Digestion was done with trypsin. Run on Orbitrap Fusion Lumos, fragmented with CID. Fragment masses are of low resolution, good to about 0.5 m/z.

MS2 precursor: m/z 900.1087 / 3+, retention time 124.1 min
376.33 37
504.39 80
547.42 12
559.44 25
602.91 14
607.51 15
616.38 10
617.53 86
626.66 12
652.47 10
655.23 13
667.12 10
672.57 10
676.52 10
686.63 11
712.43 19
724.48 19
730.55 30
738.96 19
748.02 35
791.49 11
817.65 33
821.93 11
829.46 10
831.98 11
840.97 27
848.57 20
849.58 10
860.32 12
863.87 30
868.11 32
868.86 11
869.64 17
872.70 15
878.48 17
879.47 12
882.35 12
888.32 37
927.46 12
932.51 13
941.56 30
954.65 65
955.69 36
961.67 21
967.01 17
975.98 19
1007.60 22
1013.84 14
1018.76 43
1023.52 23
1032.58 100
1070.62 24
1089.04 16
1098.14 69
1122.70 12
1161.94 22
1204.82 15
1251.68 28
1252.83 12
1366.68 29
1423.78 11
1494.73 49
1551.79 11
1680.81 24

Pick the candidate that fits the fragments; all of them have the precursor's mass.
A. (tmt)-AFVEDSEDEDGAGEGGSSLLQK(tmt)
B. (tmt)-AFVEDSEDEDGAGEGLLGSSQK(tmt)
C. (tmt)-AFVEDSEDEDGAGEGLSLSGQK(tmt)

A
Looking at matched b and y ions, we get 24 for A, 22 for B and 22 for C.

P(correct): 99%
Labelled peaks:
  1032.58 b19-H2O++
  617.53 y3+
  504.39 y2+
  1098.14 b20++
  954.65 y17++
  1494.73 b12+
  1018.76 y8+
  376.33 y1+
  748.02 b12++
  817.65 y5+
  730.55 y4+
  941.56 b17++
  1366.68 b10+
  1251.68 b9+
  840.97 b14++
  1680.81 b14+
  1007.60 b7+
  961.67 y7+
  724.48 y13++
  712.43 b11++
  975.98 b18-H2O++
  738.96 b12-H2O++
  878.48 b6+
  869.64 b15++
  1204.82 y10+
  602.91 y10++
  932.51 b17-H2O++
  1252.83 b9+ 13C
  879.47 b6+ 13C
  1122.70 b8+
  547.42 b3+
  791.49 b5+
  1551.79 b13+
  831.98 b14-H2O++
  1423.78 b11+
  676.52 b4+
  667.12 y12++